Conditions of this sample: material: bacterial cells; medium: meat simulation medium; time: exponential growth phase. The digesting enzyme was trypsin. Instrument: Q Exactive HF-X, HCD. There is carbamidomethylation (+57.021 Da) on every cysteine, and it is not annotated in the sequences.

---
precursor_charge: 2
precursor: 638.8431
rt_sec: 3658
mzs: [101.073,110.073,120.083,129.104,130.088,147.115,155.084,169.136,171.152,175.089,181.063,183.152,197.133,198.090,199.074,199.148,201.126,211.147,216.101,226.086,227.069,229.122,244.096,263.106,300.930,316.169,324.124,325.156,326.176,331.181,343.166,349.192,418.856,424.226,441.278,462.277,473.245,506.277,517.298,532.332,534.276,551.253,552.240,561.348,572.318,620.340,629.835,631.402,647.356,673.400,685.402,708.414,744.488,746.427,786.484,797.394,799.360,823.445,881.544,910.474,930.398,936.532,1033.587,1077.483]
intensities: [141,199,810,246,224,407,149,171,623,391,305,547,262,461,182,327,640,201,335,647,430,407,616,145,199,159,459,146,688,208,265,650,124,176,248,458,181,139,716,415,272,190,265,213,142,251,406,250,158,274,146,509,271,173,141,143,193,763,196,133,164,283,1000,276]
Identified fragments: 147.115 y1 +K | 349.192 y2 +W[+15.9949] | 462.277 y3 +L | 561.348 y4 +V | 708.414 y5 +F | 823.445 y6 +D | 936.532 y7 +L | 1033.587 y8 +P | 517.298 y8(2+) | 244.096 b2 +QD | 129.104 y1-H2O | 130.088 y1-NH3 | 331.181 y2-H2O | 226.086 b2-H2O | 227.069 b2-NH3 | 324.124 b3-NH3 | 551.253 b5-H2O | 552.240 b5-NH3 | 797.394 b7-H2O | 910.474 b8-H2O | 101.073 a1 | 216.101 a2 | 629.835 precursor-H2O(2+) | 183.152 int(PL-CO) | 201.126 int(LD-CO) | 211.147 int(PL) | 229.122 int(LD) | 263.106 int(DF) | 316.169 int(LW[+15.9949]) | 326.176 int(DPL) | 473.245 int(PLDF) | 572.318 int(PLDFV) | 685.402 int(PLDFVL) | 120.083 imm(F)
Peptide: QDPLDFVLW[+15.9949]K - 0.90
Elemental formula: C61H89N13O17
Theoretical neutral mass: 1275.6499 Da
Precursor mass error: +17.0 ppm
Intensity explained: 65%
Cleavages seen: 8 of 9
Protein: Cysteine--tRNA ligase (cysS, A0A1D2LV38)
Location: 176-185
Protein's organism: Brochothrix thermosphacta
Order not fixed by the main ion series: Q1-D2